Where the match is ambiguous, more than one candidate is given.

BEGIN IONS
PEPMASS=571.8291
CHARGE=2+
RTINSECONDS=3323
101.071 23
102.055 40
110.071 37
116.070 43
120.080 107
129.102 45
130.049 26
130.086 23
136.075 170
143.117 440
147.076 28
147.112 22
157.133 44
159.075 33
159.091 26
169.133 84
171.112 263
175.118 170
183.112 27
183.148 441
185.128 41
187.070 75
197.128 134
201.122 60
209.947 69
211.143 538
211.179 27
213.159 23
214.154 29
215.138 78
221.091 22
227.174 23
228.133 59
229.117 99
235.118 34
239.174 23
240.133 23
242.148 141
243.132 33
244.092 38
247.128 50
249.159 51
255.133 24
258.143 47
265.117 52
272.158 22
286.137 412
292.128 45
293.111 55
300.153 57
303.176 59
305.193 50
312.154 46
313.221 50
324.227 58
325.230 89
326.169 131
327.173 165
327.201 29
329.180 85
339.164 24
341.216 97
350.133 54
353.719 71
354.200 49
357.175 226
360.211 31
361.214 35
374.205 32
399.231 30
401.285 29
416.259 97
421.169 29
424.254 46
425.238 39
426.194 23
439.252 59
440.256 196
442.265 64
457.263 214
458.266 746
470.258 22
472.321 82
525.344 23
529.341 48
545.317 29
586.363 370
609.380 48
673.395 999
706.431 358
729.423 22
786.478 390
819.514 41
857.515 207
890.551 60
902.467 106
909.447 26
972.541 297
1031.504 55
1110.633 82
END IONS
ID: GLDALSGIIQR - 0.99
PTMs: none; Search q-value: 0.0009; Measured neutral mass: 1141.644 Da; Order taken from the database: G1-L2
Labelled peaks:
101.07	imm Q
143.12	a2
171.11	b2
175.12	y1
258.14	a3
272.16	ALS internal
286.14	b3
300.15	LDA internal
303.18	y2
329.18	a4
339.16	b4-18
357.18	b4
399.23	y3-17
416.26	y3
442.27	a5
470.26	b5
529.34	y4
586.36	y5
673.40	y6
786.48	y7
857.52	y8
972.54	y9

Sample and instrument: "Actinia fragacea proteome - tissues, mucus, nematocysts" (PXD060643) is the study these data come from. Biological source: Actinia fragacea. Experimental condition: extract: SDT buffer protein extract, trypsin digest. For digestion, trypsin was used. Instrument: Q Exactive HF, HCD.